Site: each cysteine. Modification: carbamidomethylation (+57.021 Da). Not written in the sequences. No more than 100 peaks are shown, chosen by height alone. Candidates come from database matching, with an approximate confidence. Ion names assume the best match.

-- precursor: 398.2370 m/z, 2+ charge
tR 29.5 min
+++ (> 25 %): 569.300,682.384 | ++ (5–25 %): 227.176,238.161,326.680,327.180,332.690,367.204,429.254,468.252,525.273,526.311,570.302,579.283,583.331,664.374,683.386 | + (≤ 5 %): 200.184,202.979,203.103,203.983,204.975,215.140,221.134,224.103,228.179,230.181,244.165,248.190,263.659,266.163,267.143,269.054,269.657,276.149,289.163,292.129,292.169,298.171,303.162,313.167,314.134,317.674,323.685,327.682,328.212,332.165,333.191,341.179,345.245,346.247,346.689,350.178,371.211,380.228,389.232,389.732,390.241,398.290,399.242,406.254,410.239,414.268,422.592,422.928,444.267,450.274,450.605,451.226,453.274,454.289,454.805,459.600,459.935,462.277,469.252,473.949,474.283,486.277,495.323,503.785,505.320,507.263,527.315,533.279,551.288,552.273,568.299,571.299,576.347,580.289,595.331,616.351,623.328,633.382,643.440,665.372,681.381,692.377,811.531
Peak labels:
y2 238.16
y3 367.20
y4 468.25
y5 569.30
y6 682.38
b2 227.18
y2-NH3 221.13
y3-NH3 350.18
y4-NH3 451.23
y5-H2O 551.29
y5-NH3 552.27
y5-H2O++ 276.15
y6-H2O 664.37
y6-H2O++ 332.69
precursor-H2O++ 389.23
int(TT) 203.10
int(LT) 215.14
b2 M+1 228.18
y6-H2O++ M+1 333.19
precursor-H2O++ M+1 389.73
y4 M+1 469.25
y5 M+1 570.30
y6-H2O M+1 665.37
y6 M+1 683.39
Best match: ILTTEGR(+6) (0.99)
Modifications: a heavy SILAC label on R7
Monoisotopic mass: 794.4593 Da
Precursor error: +0.1 ppm
Explained intensity: 57%
Bonds covered: 5 of 6
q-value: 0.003
Source protein: ATP-dependent RNA helicase A (DHX9, Q08211)

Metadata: Material from Homo sapiens was analysed. Recorded for this sample: strain: Jurkat (CD22BBz CAR clone) co-incubated with NALM6; material: cells; time: 15 min co-incubation; extract: phosphopeptides (TiO2 and Fe-NTA enrichment); fraction: high pH fraction 11. Proteins were digested with trypsin. Run on Q Exactive HF-X, fragmented with HCD.